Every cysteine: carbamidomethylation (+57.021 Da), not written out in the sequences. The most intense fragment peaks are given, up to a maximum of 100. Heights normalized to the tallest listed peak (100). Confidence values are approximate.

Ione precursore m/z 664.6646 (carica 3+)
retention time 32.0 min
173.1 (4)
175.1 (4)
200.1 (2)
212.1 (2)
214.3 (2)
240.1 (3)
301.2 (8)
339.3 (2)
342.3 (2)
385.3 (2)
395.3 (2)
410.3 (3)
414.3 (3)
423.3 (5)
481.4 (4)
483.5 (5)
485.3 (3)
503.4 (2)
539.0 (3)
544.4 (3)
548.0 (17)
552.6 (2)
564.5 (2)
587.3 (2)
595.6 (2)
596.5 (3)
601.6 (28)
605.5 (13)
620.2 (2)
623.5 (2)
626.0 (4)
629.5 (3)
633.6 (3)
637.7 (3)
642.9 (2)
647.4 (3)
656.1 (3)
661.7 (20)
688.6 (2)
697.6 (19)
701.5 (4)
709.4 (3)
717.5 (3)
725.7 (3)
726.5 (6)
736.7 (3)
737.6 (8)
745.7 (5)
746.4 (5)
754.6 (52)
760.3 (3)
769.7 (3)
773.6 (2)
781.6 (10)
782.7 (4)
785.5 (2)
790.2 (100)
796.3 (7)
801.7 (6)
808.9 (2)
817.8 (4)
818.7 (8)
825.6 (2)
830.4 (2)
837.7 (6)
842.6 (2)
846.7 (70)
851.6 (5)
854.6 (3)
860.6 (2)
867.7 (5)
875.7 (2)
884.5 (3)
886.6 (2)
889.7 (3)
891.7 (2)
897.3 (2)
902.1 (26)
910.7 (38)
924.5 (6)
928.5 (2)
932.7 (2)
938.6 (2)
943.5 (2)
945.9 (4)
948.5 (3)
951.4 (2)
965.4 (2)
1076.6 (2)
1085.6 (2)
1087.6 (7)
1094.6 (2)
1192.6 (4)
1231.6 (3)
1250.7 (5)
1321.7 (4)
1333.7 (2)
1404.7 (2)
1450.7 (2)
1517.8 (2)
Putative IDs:
1. TAQLANALDEYGIERGDR, near certain
Mods: none; Formula: C83H134N26O31; Precursor mass error: +0.6 ppm; Bond coverage: 10 of 17
Interpreted peaks:
  173.1 b2
  175.1 y1
  301.2 b3
  414.3 b4
  548.0 y9^2
  601.6 y16-18^3 or y16-17^3
  605.5 y10^2
  661.7 y11^2
  697.6 y12^2
  754.6 y13^2
  790.2 y14^2
  846.7 y15^2
  910.7 y16^2
  965.4 y8
  1094.6 y9

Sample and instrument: Sample details: run type: fraction series; organism: Candidatus Nanohaloarchaeum antarcticus with Halorubrum lacusprofundi (enrichment co-culture); material: cells (whole cell protein extract); extract: SDS-PAGE gel slice, in-gel trypsin digest; fraction: gel slice 95-175 kDa. Enzyme used for proteolysis: trypsin. Measured on Orbitrap Fusion Lumos. MS2 resolution: low (0.5 m/z tolerance).